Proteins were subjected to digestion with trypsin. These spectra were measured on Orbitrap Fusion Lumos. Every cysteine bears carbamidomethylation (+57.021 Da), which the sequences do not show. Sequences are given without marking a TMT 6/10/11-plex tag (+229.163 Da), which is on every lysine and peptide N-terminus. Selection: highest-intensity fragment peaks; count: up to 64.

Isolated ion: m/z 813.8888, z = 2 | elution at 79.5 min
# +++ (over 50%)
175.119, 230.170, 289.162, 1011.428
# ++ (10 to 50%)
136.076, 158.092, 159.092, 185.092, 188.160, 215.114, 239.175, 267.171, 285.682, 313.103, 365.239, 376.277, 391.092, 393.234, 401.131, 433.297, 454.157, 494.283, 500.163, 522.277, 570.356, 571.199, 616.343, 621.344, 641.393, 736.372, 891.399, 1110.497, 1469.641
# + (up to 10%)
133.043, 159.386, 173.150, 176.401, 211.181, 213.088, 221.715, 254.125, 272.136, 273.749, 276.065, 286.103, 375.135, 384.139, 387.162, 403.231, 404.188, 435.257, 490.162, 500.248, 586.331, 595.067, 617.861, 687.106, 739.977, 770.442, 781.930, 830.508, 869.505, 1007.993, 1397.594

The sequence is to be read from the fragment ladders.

Precursor m/z 813.8888 at 2+ works out to 1625.763 Da neutral mass.

Stepping through the y ions from the C-terminus, beginning from water plus a proton (19.018):
y1 175.119: +156.101 = R
y? 289.162: +114.043 = perhaps N, or G + G
y? 404.188: +115.026 = D
y? 616.343: +212.155 = a mass that would fit L/I + V
y? 891.399: +275.056 = a mass that would fit C(+57.02) + D
How far from the last y ion to MH+? 735.37 = a stretch of undetermined residues

b series from the N-terminal end, starting value H+ (1.007):
b1 393.234: +392.227 = Y with the terminal +229.16
b2 522.277: +129.043 = E
b3 621.344: +99.067 = V
b4 736.372: +115.028 = D
b6 1011.428: +275.056 = a mass that would fit C(+57.02) + D
b7 1110.497: +99.069 = V

From b 1110.497, y 404.188 and the neutral mass: 113.09 = L/I

What the steps support is YEVD(275.056 Da)VLD(114.043 Da)R; they leave the rest open. L = Leu or Ile.

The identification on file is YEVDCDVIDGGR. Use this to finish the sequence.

C(cam)D accounts for the 275.056 gap (calc. 275.058).
GG accounts for the 114.043 gap (calc. 114.043).
The whole peptide comes to 1625.756 Da, against 1625.763 measured.

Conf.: 0.99
Ion assignments: C(cam) immonium at 133.043, Y immonium at 136.076, y1-NH3 at 158.092, y1 at 175.119, y2-NH3 at 215.114, tag ion at 230.170, y3-NH3 at 272.136, internal-DC at 276.065, y3 at 289.162, a1 at 365.239, internal-VDC at 375.135, y4-NH3 at 387.162, internal-DCD at 391.092, b1 at 393.234, y4 at 404.188, internal-VDCD at 490.162, a2 at 494.283, y5-NH3 at 500.248, b2 at 522.277, y6 at 616.343, b3 at 621.344, b4 at 736.372, y8 at 891.399, b6 at 1011.428, b7 at 1110.497